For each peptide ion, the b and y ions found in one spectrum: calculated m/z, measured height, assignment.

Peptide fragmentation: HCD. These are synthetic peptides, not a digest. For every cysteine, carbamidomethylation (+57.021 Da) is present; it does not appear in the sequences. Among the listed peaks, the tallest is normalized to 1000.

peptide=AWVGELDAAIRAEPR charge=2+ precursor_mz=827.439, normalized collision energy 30
- {175.119, 100} [y1]
- {258.124, 220} [b2]
- {272.172, 1000} [y2]
- {357.192, 30} [b3]
- {401.214, 20} [y3]
- {414.214, 20} [b4]
- {442.259, 460} [y8^2+]
- {472.251, 40} [y4]
- {499.773, 20} [y9^2+]
- {543.256, 20} [b5]
- {556.315, 100} [y10^2+]
- {591.817, 20} [b11^2+]
- {628.353, 10} [y5]
- {649.347, 50} [y12^2+]
- {656.340, 20} [b6]
- {698.881, 70} [y13^2+]
- {771.367, 30} [b7]
- {791.920, 30} [y14^2+]
- {883.511, 60} [y8]
- {998.538, 20} [y9]
- {1026.526, 10} [b10]
- {1111.622, 10} [y10]
- {1182.627, 40} [b11]
- {1253.664, 20} [b12]
- {1297.686, 30} [y12]
- {1382.706, 400} [b13]
- {1479.759, 10} [b14]

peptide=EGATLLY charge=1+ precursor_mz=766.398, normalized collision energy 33
- {182.081, 139} [y1]
- {187.071, 250} [b2]
- {258.108, 500} [b3]
- {295.165, 472} [y2]
- {359.156, 917} [b4]
- {472.240, 1000} [b5]
- {585.324, 222} [b6]

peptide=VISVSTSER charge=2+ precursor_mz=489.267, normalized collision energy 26
- {213.160, 210} [b2]
- {300.192, 50} [b3]
- {439.733, 10} [y8^2+]
- {492.241, 30} [y4]
- {579.273, 210} [y5]
- {678.342, 90} [y6]
- {765.374, 1000} [y7]
- {878.458, 40} [y8]

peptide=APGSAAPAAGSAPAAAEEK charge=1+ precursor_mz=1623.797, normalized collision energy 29
- {313.151, 20} [b4]
- {384.188, 70} [b5]
- {455.225, 140} [b6]
- {476.235, 20} [y4]
- {547.272, 40} [y5]
- {552.278, 60} [b7]
- {623.315, 110} [b8]
- {694.352, 180} [b9]
- {715.362, 770} [y7]
- {751.373, 50} [b10]
- {786.399, 210} [y8]
- {838.405, 120} [b11]
- {873.431, 160} [y9]
- {909.442, 370} [b12]
- {930.453, 370} [y10]
- {1001.490, 220} [y11]
- {1006.495, 30} [b13]
- {1072.527, 40} [y12]
- {1077.532, 100} [b14]
- {1148.569, 130} [b15]
- {1169.580, 1000} [y13]
- {1219.607, 80} [b16]
- {1240.617, 200} [y14]
- {1311.654, 60} [y15]
- {1348.649, 120} [b17]
- {1398.686, 60} [y16]
- {1455.707, 400} [y17]
- {1477.692, 100} [b18]
- {1552.760, 80} [y18]

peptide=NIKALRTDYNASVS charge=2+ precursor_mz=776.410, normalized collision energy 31
- {106.050, 24} [y1]
- {205.118, 202} [y2]
- {228.134, 95} [b2]
- {292.150, 36} [y3]
- {356.229, 24} [b3]
- {427.266, 155} [b4]
- {456.767, 119} [b8^2+]
- {538.298, 167} [b9^2+]
- {540.350, 60} [b5]
- {595.320, 464} [b10^2+]
- {630.838, 726} [b11^2+]
- {674.354, 1000} [b12^2+]
- {696.452, 107} [b6]
- {719.388, 48} [y13^2+]
- {723.889, 226} [b13^2+]
- {912.526, 131} [b8]
- {1012.469, 48} [y9]
- {1075.589, 107} [b9]
- {1125.553, 95} [y10]
- {1189.632, 107} [b10]
- {1196.591, 167} [y11]
- {1260.670, 119} [b11]
- {1324.686, 36} [y12]
- {1347.702, 143} [b12]

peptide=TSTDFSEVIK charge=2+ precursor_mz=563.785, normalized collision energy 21
- {147.113, 120} [y1]
- {189.087, 720} [b2]
- {260.197, 80} [y2]
- {290.135, 20} [b3]
- {359.265, 40} [y3]
- {405.162, 120} [b4]
- {419.221, 10} [y7^2+]
- {469.745, 280} [y8^2+]
- {488.308, 40} [y4]
- {513.261, 100} [y9^2+]
- {552.230, 50} [b5]
- {575.340, 210} [y5]
- {722.408, 290} [y6]
- {837.435, 380} [y7]
- {867.373, 30} [b8]
- {938.483, 1000} [y8]
- {980.457, 30} [b9]
- {1025.515, 100} [y9]

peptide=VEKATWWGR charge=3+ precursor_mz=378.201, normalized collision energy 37
- {175.119, 530} [y1]
- {229.118, 70} [b2]
- {232.140, 750} [y2]
- {357.213, 20} [b3]
- {418.220, 1000} [y3]
- {428.250, 50} [b4]
- {452.743, 20} [y7^2+]
- {529.298, 30} [b5]
- {604.299, 320} [y4]
- {705.347, 320} [y5]
- {776.384, 540} [y6]
- {904.479, 10} [y7]

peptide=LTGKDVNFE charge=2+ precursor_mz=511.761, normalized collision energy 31
- {148.060, 1000} [y1]
- {215.139, 300} [b2]
- {295.129, 430} [y2]
- {364.701, 60} [b7^2+]
- {409.172, 30} [y3]
- {438.235, 20} [b8^2+]
- {455.219, 10} [y8^2+]
- {515.282, 50} [b5]
- {614.351, 110} [b6]
- {728.394, 470} [b7]
- {751.362, 30} [y6]
- {808.384, 450} [y7]
- {875.462, 100} [b8]
- {909.431, 310} [y8]

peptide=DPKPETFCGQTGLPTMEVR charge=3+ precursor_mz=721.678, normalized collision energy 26
- {175.119, 40} [y1]
- {213.087, 20} [b2]
- {274.187, 30} [y2]
- {341.182, 40} [b3]
- {366.689, 320} [y6^2+]
- {403.230, 20} [y3]
- {423.231, 20} [y7^2+]
- {488.216, 30} [b8^2+]
- {502.266, 20} [y9^2+]
- {534.270, 30} [y4]
- {580.756, 60} [b10^2+]
- {631.280, 80} [b11^2+]
- {635.318, 40} [y5]
- {659.790, 80} [b12^2+]
- {668.325, 30} [b6]
- {716.332, 220} [b13^2+]
- {732.371, 1000} [y6]
- {815.393, 90} [b7]
- {845.455, 60} [y7]
- {902.476, 270} [y8]
- {911.927, 20} [y16^2+]
- {975.424, 40} [b8]
- {1003.524, 170} [y9]
- {1032.446, 10} [b9]
- {1131.583, 10} [y10]
- {1160.504, 40} [b10]
- {1188.604, 30} [y11]
- {1431.657, 40} [b13]

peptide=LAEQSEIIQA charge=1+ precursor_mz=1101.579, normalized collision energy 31
- {185.128, 210} [b2]
- {218.114, 170} [y2]
- {314.171, 430} [b3]
- {331.198, 310} [y3]
- {442.230, 430} [b4]
- {529.262, 370} [b5]
- {658.304, 1000} [b6]
- {771.388, 500} [b7]

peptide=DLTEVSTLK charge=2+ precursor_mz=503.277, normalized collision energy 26
- {147.113, 47} [y1]
- {229.118, 329} [b2]
- {260.197, 24} [y2]
- {330.166, 94} [b3]
- {361.245, 35} [y3]
- {389.221, 153} [y7^2+]
- {445.763, 12} [y8^2+]
- {448.277, 141} [y4]
- {459.209, 24} [b4]
- {547.345, 259} [y5]
- {676.388, 318} [y6]
- {777.435, 1000} [y7]